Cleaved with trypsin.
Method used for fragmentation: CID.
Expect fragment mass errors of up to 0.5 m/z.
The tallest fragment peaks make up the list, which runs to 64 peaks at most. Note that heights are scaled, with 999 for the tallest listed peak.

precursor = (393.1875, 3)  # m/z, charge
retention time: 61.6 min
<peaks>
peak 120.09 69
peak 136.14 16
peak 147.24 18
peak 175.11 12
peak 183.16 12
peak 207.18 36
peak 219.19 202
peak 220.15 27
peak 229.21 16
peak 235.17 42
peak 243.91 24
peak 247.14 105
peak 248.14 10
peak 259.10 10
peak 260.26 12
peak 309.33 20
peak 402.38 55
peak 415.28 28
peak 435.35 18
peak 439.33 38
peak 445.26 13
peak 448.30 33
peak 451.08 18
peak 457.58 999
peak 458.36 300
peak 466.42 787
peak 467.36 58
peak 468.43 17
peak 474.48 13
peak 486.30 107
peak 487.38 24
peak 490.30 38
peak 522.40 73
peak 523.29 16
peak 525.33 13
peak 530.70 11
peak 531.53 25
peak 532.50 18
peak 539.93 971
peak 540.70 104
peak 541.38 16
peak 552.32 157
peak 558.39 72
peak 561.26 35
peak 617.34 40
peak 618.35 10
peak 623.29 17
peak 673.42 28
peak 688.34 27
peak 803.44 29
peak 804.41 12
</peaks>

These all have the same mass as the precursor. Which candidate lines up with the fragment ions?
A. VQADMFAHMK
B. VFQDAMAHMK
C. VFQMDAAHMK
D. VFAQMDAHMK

Answer: B
How many b and y ions does each candidate match? 6 for A, 15 for B, 10 for C and 8 for D.

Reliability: near certain
What each peak is: 415.28 is y3 +HMK, 486.30 is y4 +A, 243.91 is y4 2+, 617.34 is y5 +M, 309.33 is y5 2+, 688.34 is y6 +A, 803.44 is y7 +D, 402.38 is y7 2+, 466.42 is y8 2+ +Q, 539.93 is y9 2+ +F, 247.14 is b2 +VF, 490.30 is b4 +QD, 561.26 is b5 +A, 219.19 is a2, 120.09 is imm(F), 487.38 is y4 isotope, 618.35 is y5 isotope, 804.41 is y7 isotope